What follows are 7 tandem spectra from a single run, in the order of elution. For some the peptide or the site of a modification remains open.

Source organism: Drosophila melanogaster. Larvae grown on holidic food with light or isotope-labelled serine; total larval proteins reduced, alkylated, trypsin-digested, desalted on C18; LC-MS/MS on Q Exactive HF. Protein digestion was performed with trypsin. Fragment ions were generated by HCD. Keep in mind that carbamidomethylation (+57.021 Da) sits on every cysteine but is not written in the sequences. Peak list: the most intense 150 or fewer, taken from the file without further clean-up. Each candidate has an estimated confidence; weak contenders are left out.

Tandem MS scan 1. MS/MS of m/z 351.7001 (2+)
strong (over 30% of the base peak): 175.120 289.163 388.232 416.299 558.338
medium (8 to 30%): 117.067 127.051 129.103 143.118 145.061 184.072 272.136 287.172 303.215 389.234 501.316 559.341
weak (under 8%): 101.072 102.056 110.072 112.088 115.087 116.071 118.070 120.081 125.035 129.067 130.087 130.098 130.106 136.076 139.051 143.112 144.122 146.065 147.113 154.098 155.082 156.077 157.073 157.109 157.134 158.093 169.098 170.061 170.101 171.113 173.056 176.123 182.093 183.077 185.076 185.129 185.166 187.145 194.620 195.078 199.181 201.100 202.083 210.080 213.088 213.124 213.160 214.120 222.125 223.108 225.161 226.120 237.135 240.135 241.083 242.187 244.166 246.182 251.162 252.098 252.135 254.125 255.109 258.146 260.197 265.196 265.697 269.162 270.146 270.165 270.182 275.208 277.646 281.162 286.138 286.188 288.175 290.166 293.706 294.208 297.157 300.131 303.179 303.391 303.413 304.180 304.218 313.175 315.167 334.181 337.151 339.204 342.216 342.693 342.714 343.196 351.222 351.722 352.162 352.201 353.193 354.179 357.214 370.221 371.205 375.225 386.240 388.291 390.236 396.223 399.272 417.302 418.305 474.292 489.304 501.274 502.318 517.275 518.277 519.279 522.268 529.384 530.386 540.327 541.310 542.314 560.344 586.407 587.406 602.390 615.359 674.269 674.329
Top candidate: GSGLVNR [leaning, 70%]
Fragment annotation: 112.088: immonium R-NH3, 117.067: a2+, 118.070: a2+ isotope, 127.051: b2-H2O+, 143.118: GL-CO internal, 144.122: GL-CO internal isotope, 145.061: b2+, 146.065: b2+ isotope, 157.109: y1-H2O+, 158.093: y1-NH3+, 171.113: GL internal, 175.120: y1+, 176.123: y1+ isotope, 184.072: b3-H2O+, 185.076: b3-H2O+ isotope, 185.166: LV-CO internal, 202.083: b3+, 213.160: LV internal, 214.120: VN internal, 240.135: SGL-H2O internal, 251.162: y4++, 258.146: SGL internal, 270.182: GLV internal, 272.136: y2-NH3+, 287.172: a4+, 288.175: a4+ isotope, 289.163: y2+, 290.166: y2+ isotope, 297.157: b4-H2O+, 315.167: b4+, 342.693: precursor-H2O++, 343.196: precursor-H2O++ isotope, 357.214: SGLV internal, 370.221: y3-H2O+, 371.205: y3-NH3+, 388.232: y3+, 389.234: y3+ isotope, 390.236: y3+ 2nd isotope, 396.223: b5-H2O+, 501.316: y4+, 502.318: y4+ isotope, 541.310: y5-NH3+, 542.314: y5-NH3+ isotope, 558.338: y5+, 559.341: y5+ isotope, 560.344: y5+ 2nd isotope

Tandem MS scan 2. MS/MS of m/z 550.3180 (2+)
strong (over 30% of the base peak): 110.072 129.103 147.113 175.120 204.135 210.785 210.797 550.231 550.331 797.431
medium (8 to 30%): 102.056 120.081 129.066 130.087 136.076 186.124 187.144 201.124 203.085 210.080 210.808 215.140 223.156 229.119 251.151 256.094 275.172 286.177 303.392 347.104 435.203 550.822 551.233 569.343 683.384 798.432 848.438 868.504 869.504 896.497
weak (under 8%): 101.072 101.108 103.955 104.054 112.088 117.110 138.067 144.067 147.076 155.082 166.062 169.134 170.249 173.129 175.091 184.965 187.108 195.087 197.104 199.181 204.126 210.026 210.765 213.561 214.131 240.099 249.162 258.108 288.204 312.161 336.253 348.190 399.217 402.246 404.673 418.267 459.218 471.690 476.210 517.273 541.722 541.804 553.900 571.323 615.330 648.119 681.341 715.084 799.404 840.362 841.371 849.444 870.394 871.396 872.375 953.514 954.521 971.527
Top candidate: GRELINNVGK [fairly confident, 85%]
Chemical formula: C46H82N16O15; Calculated monoisotopic mass: 1098.6146 Da; Mass error: +6.3 ppm; Bond coverage: 6 of 9; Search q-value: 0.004; Organism: Drosophila melanogaster
Fragment annotation: 101.108: immonium K, 102.056: immonium E, 112.088: immonium R-NH3, 129.103: y1-H2O+, 130.087: y1-NH3+, 147.113: y1+, 186.124: y2-H2O+, 187.108: y2-NH3+, 197.104: b2-NH3+, 204.135: y2+, 214.131: b2+, 286.177: y3-NH3+, 399.217: b7++, 541.804: precursor-NH3++, 569.343: b5+, 683.384: b6+, 797.431: b7+, 798.432: b7+ isotope, 868.504: a8+, 869.504: a8+ isotope, 896.497: b8+, 953.514: b9+, 954.521: b9+ isotope

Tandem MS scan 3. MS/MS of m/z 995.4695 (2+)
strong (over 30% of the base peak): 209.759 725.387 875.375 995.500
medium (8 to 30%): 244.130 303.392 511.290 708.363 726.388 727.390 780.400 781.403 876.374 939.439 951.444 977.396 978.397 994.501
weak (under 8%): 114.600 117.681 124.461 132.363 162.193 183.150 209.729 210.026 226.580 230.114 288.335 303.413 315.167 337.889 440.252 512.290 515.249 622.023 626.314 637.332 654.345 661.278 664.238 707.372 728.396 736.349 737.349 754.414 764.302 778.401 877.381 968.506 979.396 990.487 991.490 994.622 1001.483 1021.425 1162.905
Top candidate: no peptide assigned

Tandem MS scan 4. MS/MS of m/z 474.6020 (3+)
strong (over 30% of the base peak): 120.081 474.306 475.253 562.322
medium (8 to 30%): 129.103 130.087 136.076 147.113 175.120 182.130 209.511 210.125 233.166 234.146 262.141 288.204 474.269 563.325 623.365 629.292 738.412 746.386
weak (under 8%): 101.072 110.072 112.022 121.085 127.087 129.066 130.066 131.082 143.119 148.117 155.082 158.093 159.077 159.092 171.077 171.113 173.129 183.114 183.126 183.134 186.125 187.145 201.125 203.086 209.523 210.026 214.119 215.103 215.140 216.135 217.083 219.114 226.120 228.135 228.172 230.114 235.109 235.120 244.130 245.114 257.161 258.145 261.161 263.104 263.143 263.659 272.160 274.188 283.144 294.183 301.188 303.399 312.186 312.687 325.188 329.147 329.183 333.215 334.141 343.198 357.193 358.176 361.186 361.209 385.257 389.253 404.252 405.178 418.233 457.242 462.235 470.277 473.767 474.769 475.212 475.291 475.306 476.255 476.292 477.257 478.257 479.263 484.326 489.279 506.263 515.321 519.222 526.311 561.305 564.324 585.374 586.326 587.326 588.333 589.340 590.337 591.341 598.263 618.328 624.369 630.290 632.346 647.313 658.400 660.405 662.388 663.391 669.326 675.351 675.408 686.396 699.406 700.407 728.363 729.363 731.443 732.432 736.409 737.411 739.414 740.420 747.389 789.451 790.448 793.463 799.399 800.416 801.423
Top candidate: NMVRQGIPHTLR [leaning, 65%]
Fragment annotation: 101.072: immonium Q, 110.072: immonium H, 158.093: y1-NH3+, 175.120: y1+, 186.125: y3-H2O++, 263.659: y4++, 288.204: y2+, 312.186: y5++, 312.687: y5++ isotope, 389.253: y3+, 526.311: y4+, 623.365: y5+, 624.369: y5+ isotope

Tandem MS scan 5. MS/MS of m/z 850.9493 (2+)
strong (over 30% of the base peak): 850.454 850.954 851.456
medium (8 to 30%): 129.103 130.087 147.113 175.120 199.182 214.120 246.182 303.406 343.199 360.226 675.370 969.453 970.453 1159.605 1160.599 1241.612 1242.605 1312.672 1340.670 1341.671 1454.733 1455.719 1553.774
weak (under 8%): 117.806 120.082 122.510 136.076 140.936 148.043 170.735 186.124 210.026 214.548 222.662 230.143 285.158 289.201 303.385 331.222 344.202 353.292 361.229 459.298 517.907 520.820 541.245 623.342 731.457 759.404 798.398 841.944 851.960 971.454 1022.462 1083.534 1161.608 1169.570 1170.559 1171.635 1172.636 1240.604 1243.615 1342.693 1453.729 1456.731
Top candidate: unknown

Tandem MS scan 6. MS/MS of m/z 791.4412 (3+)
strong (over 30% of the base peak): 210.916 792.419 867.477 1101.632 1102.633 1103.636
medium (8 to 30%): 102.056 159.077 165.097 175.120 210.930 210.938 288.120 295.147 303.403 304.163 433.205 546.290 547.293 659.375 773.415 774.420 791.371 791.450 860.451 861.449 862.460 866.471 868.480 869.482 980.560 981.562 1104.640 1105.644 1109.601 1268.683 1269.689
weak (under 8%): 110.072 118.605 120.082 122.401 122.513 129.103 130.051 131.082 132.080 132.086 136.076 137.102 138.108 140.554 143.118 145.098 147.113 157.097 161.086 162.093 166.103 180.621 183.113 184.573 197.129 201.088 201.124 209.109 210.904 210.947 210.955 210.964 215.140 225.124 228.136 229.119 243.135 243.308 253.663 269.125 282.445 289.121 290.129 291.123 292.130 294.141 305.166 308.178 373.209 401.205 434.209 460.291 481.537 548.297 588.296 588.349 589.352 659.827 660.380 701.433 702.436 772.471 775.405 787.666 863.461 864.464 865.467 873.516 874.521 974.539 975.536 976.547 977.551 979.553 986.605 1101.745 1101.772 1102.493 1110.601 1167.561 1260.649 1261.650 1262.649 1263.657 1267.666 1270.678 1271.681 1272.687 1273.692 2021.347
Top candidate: unidentified

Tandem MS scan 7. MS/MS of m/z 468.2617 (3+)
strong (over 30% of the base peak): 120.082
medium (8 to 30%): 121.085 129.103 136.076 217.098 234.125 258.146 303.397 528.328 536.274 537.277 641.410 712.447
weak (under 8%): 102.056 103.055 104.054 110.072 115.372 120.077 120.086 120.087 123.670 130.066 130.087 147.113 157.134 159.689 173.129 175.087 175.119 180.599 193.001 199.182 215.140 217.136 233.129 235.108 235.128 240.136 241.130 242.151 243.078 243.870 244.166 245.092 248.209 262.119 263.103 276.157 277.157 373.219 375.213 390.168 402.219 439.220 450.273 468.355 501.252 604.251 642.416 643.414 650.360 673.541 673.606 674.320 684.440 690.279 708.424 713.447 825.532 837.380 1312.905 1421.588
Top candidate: NFGAGMLALGARPK [confident, 98%]
Chemical formula: C62H103N19O16S; Calculated monoisotopic mass: 1401.7551 Da; Mass error: +5.8 ppm; Bond coverage: 7 of 13; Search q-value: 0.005
Fragment annotation: 104.054: immonium M, 120.082: immonium F, 121.085: immonium F isotope, 129.103: y1-H2O+, 130.087: y1-NH3+, 147.113: y1+, 234.125: a2+, 235.128: a2+ isotope, 242.151: ALG internal, 244.166: y2+, 245.092: b2-NH3+, 262.119: b2+, 528.328: y5+, 641.410: y6+, 642.416: y6+ isotope, 712.447: y7+, 713.447: y7+ isotope, 825.532: y8+